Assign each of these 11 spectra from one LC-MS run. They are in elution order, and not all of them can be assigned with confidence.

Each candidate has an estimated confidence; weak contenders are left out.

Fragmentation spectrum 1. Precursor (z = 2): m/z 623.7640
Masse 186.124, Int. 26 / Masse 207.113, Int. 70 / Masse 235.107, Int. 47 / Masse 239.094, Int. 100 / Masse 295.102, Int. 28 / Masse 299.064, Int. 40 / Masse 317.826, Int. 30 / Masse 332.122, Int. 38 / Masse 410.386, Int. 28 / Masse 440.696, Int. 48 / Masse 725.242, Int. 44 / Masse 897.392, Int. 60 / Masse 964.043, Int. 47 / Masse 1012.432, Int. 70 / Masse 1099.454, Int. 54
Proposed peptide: FSDSSVQSDM[Oxidation]K 0.60; FSDASVQSDM[Dioxidation]K 0.05; something unlisted 0.35
More than one sequence is compatible with the scan.
Neutral mass: 1245.513 Da
Fragment assignments, assuming the first:
y_8: 897.392
y_9: 1012.432
y_10: 1099.454
b_2: 235.107
y_8-NH3^2: 440.696
b_3-H2O: 332.122
a_2: 207.113

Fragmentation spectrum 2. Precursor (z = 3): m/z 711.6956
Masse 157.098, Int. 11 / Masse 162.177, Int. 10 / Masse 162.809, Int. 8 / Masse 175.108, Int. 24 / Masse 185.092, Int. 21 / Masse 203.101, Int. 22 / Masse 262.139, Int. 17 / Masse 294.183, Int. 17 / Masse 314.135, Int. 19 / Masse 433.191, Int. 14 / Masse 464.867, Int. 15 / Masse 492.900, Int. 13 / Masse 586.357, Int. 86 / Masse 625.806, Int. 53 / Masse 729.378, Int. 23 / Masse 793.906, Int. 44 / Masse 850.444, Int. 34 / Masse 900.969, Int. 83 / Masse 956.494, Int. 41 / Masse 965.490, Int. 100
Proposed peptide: TTETLEADKETNGGVPVKDK with an M+1 precursor 0.90
Modifications: none
Theoretical neutral mass: 2131.0645 Da
Neutral mass: 2132.065 Da (M+1 peak)
Fragment assignments:
y_2: 262.139
y_5: 586.357
y_14^2: 729.378
y_15^2: 793.906
y_16^2: 850.444
y_17^2: 900.969
y_18^2: 965.490
b_2: 203.101
b_4: 433.191
y_18-H2O^2: 956.494
b_2-H2O: 185.092
b_3-H2O: 314.135
a_2: 175.108
internal-GV: 157.098

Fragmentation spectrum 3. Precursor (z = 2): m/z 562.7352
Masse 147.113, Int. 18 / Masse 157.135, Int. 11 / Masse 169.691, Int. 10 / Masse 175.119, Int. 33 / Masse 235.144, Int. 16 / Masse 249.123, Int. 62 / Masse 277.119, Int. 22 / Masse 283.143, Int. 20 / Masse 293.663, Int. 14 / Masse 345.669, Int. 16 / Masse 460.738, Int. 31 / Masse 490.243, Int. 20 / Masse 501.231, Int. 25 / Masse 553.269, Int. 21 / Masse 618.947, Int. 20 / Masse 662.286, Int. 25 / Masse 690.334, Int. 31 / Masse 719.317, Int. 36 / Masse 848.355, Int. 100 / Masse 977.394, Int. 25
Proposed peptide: FEEGGDWER 0.99
Modifications: none
Theoretical neutral mass: 1123.4571 Da
Source protein: 26S proteasome non-ATPase regulatory subunit 6 homolog (RPN7, Q93Y35)
Residues: 166-174
Taxon: Arabidopsis thaliana
Neutral mass: 1123.456 Da
Fragment assignments:
y_1: 175.119
y_3: 490.243
y_5: 662.286
y_6: 719.317
y_7: 848.355
y_8: 977.394
b_2: 277.119
a_2: 249.123

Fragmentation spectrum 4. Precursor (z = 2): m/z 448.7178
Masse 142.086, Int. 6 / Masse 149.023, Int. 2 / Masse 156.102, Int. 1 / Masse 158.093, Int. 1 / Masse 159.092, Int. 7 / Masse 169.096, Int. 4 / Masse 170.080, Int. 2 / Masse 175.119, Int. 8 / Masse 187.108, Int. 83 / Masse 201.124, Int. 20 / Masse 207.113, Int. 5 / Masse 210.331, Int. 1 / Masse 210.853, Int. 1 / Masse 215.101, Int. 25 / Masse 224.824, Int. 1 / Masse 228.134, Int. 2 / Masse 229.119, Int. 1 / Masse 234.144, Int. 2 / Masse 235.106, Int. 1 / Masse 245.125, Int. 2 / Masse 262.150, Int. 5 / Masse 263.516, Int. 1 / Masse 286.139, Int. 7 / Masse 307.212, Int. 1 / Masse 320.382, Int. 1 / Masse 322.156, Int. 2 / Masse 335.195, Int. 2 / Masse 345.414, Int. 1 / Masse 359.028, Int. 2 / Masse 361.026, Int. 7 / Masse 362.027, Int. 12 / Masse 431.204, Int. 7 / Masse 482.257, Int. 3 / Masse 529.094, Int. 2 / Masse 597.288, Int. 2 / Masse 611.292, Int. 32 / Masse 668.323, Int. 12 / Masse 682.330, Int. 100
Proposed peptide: DVAYWSR 0.90
Modifications: none
Theoretical neutral mass: 895.4188 Da
Source protein: Probable alpha,alpha-trehalose-phosphate synthase [UDP-forming] 7 (TPS7, Q9LMI0)
Residues: 526-532
Taxon: Arabidopsis thaliana
Neutral mass: 895.421 Da
Fragment assignments:
y_1: 175.119
y_2: 262.150
y_4: 611.292
y_5: 682.330
b_2: 215.101
b_3: 286.139
y_1-NH3: 158.093
y_2-NH3: 245.125
y_3-NH3: 431.204
a_2: 187.108
internal-AY-CO: 207.113
internal-AY: 235.106
imm. W: 159.092

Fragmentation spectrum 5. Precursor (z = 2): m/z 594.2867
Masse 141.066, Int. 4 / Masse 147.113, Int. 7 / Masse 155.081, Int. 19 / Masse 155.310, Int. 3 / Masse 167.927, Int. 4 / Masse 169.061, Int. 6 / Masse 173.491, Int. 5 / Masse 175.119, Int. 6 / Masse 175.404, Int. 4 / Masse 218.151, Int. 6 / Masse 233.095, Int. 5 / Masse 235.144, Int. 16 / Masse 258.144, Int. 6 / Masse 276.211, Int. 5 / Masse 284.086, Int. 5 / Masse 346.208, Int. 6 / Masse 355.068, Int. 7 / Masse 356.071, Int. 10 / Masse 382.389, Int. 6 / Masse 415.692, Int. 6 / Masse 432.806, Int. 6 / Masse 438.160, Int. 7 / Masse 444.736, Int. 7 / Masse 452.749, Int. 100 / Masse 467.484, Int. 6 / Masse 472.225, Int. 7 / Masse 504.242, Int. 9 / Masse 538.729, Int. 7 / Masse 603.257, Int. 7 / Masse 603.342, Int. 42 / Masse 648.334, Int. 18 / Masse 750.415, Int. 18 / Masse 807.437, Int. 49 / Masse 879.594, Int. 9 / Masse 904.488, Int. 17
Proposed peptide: D[Dehydrated]ADPGFGSLQAK 0.80; DAD[Dehydrated]PGFGSLQAK 0.10
Same sequence; the site is what is uncertain.
Source protein: Probable alpha,alpha-trehalose-phosphate synthase [UDP-forming] 7 (TPS7, Q9LMI0)
Residues: 708-719
Taxon: Arabidopsis thaliana
Neutral mass: 1186.559 Da
Fragment assignments, assuming the first:
y_1: 147.113
y_2: 218.151
y_3: 346.208
y_6: 603.342
y_7: 750.415
y_8: 807.437
y_9: 904.488
y_9^2: 452.749
b_2: 169.061
b_3: 284.086
b_5: 438.160
a_2: 141.066
internal-PG: 155.081
internal-GSL: 258.144

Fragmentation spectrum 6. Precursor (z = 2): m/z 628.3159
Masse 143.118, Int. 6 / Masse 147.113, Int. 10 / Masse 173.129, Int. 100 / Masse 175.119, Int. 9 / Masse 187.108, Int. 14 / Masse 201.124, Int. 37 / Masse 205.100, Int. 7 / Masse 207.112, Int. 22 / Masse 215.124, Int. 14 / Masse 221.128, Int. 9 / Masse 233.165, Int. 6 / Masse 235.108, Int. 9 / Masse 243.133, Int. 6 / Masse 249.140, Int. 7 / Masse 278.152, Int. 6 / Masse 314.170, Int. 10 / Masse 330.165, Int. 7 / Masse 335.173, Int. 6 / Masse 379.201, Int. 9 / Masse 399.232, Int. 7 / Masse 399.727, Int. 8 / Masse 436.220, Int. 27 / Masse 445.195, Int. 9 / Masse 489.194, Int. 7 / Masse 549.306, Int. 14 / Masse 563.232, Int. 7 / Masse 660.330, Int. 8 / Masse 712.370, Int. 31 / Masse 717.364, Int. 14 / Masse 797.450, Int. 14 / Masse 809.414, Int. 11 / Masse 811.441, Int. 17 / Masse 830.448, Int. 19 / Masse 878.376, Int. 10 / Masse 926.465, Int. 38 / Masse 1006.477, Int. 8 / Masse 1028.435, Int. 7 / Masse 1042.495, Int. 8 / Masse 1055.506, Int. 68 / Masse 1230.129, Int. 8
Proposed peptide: SLEDVYLGTMK 0.99
Modifications: none
Theoretical neutral mass: 1254.6166 Da
Neutral mass: 1254.617 Da
Fragment assignments:
y_1: 147.113
y_2: 278.152
y_3: 379.201
y_4: 436.220
y_5: 549.306
y_6: 712.370
y_7: 811.441
y_8: 926.465
y_9: 1055.506
b_2: 201.124
b_3: 330.165
b_4: 445.195
a_2: 173.129
internal-LE: 243.133

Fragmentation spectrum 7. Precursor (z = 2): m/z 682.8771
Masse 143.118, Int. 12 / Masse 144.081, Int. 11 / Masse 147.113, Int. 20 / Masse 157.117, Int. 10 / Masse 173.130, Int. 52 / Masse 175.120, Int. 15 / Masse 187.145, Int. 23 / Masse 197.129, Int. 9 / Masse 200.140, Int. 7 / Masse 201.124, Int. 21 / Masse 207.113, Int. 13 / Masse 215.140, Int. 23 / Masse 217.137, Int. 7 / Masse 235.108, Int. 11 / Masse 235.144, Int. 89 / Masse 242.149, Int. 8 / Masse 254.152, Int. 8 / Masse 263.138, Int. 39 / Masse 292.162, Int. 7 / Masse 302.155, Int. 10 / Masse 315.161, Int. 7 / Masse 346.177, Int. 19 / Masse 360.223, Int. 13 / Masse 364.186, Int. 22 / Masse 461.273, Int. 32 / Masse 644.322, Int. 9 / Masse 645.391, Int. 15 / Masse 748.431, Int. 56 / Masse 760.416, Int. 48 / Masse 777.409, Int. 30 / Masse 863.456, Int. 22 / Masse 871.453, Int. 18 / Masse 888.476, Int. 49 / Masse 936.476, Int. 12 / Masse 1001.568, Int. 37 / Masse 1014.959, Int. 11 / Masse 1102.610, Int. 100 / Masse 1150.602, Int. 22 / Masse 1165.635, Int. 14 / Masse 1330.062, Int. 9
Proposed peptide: YVTLQDAITNVK 0.99
Modifications: none
Theoretical neutral mass: 1363.7347 Da
Source protein: Vacuolar-sorting protein BRO1 (BRO1, F4HXZ1)
Residues: 686-697
Taxon: Arabidopsis thaliana
Neutral mass: 1363.740 Da
Fragment assignments:
y_1: 147.113
y_3: 360.223
y_4: 461.273
y_6: 645.391
y_7: 760.416
y_8: 888.476
y_9: 1001.568
y_10: 1102.610
b_2: 263.138
b_3: 364.186
y_8-NH3: 871.453
b_3-H2O: 346.177
a_2: 235.144
internal-VT-CO: 173.130
internal-TL-CO: 187.145
internal-TL-H2O: 197.129
internal-VT: 201.124
internal-TL: 215.140
internal-LQ: 242.149

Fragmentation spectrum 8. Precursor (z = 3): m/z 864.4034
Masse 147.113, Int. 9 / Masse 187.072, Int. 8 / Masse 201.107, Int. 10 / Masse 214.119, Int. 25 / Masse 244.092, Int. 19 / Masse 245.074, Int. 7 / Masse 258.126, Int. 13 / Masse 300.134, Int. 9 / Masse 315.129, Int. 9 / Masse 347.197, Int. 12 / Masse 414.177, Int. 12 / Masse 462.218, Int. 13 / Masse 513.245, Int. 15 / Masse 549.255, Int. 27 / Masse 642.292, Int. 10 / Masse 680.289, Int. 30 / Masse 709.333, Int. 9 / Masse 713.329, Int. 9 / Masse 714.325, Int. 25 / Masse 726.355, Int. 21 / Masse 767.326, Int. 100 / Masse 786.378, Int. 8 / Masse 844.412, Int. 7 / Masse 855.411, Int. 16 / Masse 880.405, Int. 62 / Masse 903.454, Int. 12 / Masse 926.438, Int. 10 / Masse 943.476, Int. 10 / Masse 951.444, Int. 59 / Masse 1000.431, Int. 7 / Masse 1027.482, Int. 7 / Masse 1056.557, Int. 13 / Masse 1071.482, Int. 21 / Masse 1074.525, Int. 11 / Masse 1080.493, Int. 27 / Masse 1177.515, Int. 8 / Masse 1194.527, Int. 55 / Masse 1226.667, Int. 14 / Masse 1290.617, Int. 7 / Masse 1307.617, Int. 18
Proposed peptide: VNPW[Oxidation]NVEATGEALNEALSMSDAEK 0.70; VNP[Oxidation]WNVEATGEALNEALSMSDAEK 0.05; something unlisted 0.25
Same sequence; the site is what is uncertain.
Neutral mass: 2590.188 Da
Fragment assignments, assuming the first:
y_1: 147.113
y_3: 347.197
y_4: 462.218
y_5: 549.255
y_6: 680.289
y_7: 767.326
y_8: 880.405
y_9: 951.444
y_10: 1080.493
y_11: 1194.527
y_12: 1307.617
b_2: 214.119
b_4: 513.245
b_6: 726.355
b_7: 855.411
b_8: 926.438
b_9: 1027.482
y_11-NH3: 1177.515
b_6-NH3: 709.333
internal-GE: 187.072
internal-NE: 244.092
internal-PW[Oxidation]: 300.134
internal-NEA: 315.129
internal-NPW[Oxidation]: 414.177
internal-PW[Oxidation]NVE: 642.292
internal-PW[Oxidation]NVEA: 713.329

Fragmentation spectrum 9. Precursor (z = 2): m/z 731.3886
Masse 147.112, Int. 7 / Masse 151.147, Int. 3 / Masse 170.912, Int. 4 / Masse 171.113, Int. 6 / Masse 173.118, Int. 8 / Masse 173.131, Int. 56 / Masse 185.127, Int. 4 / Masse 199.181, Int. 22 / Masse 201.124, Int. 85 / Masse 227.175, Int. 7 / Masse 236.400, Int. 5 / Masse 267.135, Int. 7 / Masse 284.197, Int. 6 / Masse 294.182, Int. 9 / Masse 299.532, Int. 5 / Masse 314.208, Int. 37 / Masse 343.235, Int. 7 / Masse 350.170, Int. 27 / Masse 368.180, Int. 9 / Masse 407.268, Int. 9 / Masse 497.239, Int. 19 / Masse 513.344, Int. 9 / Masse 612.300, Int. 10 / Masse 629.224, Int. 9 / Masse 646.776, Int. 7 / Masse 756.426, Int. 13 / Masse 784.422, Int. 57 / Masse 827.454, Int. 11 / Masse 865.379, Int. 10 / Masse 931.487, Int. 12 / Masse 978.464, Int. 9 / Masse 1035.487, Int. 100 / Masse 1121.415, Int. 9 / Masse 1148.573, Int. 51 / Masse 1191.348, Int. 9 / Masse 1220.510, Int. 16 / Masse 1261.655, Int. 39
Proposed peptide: TVLLGIDDMD[Dehydrated]IFK 0.45; TVLLGID[Dehydrated]DMDIFK 0.20; TVLLGIDD[Dehydrated]MDIFK 0.20
Same sequence; the site is what is uncertain.
Source protein: Probable alpha,alpha-trehalose-phosphate synthase [UDP-forming] 7 (TPS7, Q9LMI0)
Residues: 333-345
Taxon: Arabidopsis thaliana
Neutral mass: 1460.763 Da
Fragment assignments, assuming the first:
y_1: 147.112
y_2: 294.182
y_3: 407.268
y_7: 865.379
y_8: 978.464
y_9: 1035.487
y_10: 1148.573
y_11: 1261.655
b_2: 201.124
b_3: 314.208
b_8: 827.454
a_2: 173.131
internal-LG: 171.113
internal-LL-CO: 199.181
internal-LL: 227.175
internal-LLG: 284.197

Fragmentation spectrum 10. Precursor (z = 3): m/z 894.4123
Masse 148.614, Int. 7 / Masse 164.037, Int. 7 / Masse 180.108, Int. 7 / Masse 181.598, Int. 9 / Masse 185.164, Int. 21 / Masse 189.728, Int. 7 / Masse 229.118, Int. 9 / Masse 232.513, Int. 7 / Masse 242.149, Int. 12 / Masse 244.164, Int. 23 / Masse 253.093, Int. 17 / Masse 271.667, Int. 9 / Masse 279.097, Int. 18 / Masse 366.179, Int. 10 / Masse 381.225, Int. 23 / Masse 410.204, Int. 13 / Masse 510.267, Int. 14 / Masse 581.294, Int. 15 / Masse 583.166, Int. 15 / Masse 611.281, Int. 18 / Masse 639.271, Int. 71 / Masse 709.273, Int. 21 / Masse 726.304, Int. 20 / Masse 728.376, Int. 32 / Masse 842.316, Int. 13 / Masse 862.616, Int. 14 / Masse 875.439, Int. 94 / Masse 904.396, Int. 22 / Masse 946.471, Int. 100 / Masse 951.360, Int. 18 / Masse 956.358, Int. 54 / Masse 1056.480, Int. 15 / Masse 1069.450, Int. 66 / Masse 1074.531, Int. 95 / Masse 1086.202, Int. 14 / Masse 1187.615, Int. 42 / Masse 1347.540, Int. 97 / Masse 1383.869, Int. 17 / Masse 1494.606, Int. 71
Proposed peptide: HDETGVSN[Deamidated]DLYDFLQAFFAEHPK 0.95
Modifications: deamidation on N8
Theoretical neutral mass: 2680.2082 Da
Neutral mass: 2680.215 Da
Fragment assignments:
y_2: 244.164
y_3: 381.225
y_4: 510.267
y_5: 581.294
y_6: 728.376
y_7: 875.439
y_8: 946.471
y_9: 1074.531
y_10: 1187.615
b_2: 253.093
b_6: 639.271
b_7: 726.304
b_9: 956.358
b_10: 1069.450
b_12: 1347.540
b_13: 1494.606
a_6: 611.281
internal-DL: 229.118
internal-LQ: 242.149
internal-YD: 279.097
internal-AFF: 366.179

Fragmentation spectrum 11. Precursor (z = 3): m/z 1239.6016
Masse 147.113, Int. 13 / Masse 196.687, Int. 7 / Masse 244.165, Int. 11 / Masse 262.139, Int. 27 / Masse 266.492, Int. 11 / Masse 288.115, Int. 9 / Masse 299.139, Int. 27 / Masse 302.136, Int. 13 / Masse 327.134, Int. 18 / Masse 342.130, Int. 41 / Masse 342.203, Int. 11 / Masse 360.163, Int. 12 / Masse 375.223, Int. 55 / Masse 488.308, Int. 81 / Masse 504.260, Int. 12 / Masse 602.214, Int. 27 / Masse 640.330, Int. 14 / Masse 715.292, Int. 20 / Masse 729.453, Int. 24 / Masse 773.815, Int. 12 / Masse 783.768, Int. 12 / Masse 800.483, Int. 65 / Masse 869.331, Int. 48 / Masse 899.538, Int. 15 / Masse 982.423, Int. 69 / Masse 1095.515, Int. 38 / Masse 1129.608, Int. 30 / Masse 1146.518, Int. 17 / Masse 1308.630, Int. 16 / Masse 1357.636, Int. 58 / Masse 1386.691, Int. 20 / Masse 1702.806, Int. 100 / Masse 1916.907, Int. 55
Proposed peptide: D[Dehydrated]GLPEDMEILYVGSLSVDVDSNEQDDVAQILLDK 0.15; DGLPED[Dehydrated]MEILYVGSLSVDVDSNEQDDVAQILLDK 0.15; something unlisted 0.70
Same sequence; the site is what is uncertain.
Neutral mass: 3715.783 Da
Fragment assignments, assuming the first:
y_1: 147.113
y_2: 262.139
y_3: 375.223
y_4: 488.308
y_6: 729.453
y_7: 800.483
y_10: 1129.608
y_12: 1386.691
y_15: 1702.806
y_17: 1916.907
b_8: 869.331
b_9: 982.423
b_10: 1095.515
b_12: 1357.636
internal-SVD: 302.136
internal-PED: 342.130
internal-LLD: 342.203
internal-PEDME: 602.214
internal-PEDMEI: 715.292

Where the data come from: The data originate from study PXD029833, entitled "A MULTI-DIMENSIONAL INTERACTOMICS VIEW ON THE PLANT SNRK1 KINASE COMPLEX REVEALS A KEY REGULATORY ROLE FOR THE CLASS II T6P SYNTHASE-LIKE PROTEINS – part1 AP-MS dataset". Organism of origin: Arabidopsis thaliana. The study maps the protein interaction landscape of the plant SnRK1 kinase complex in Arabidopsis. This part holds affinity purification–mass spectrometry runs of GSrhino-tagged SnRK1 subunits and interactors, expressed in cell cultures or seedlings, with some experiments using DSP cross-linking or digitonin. The digest was prepared with trypsin.